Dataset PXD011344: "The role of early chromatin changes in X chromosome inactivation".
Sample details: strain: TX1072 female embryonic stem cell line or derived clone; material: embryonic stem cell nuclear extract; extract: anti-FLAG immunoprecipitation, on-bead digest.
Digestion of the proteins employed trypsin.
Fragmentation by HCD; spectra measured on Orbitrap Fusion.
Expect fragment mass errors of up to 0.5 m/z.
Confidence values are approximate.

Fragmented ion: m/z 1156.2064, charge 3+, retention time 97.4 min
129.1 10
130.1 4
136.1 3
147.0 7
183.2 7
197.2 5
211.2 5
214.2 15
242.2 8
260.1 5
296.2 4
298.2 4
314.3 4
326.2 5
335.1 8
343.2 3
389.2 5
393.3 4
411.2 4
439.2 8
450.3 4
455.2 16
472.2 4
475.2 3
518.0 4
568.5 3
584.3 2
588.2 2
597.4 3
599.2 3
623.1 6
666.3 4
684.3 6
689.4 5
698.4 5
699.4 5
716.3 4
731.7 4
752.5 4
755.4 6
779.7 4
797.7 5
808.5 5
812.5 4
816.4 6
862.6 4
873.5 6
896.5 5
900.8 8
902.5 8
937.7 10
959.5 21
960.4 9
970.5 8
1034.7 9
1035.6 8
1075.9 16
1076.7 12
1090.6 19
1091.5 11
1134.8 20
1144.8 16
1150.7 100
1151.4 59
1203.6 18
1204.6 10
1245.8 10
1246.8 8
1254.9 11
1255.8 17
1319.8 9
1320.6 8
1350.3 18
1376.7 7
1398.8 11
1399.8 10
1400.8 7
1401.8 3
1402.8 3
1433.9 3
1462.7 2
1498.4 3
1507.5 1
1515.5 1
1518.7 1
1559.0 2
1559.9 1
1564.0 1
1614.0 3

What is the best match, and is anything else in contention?
  QITEEDLEGKTEEEIEMMKLMGFASFDSTK [near certain, 99%]

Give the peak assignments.
959.5 y9, 1090.6 y10, 1203.6 y11, 1075.9 y28(3+), 455.2 b4-17, 214.2 a2, 1091.5 y10 13C, 1254.9 b21(2+), 1204.6 y11 13C, 1245.8 b21-18(2+), 937.7 b16(2+), 129.1 y1-18, 1319.8 y23(2+), 960.4 y9 13C, 242.2 b2, 335.1 y3, 902.5 y8, 755.4 y7, 623.1 b11(2+), 684.3 y6, 816.4 b14(2+), 797.7 y14(2+), 699.4 b6-17, 326.2 b3-17, 698.4 b6-18, 450.3 y4, 716.3 b6, 472.2 b4, 597.4 y5, 343.2 b3, 1498.4 y26(2+), 1433.9 y25(2+), 1462.7 y13, 584.3 b5-17

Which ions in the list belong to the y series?
y3, y4, y5, y6, y7, y8, y9, y10, y11, y13, y14, y23, y25, y26 and y28.

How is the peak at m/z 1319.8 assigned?
m/z 1319.8 is labelled y23(2+), which refers to the last 23 residues (EGKTEEEIEMMKLMGFASFDSTK), charge 2+.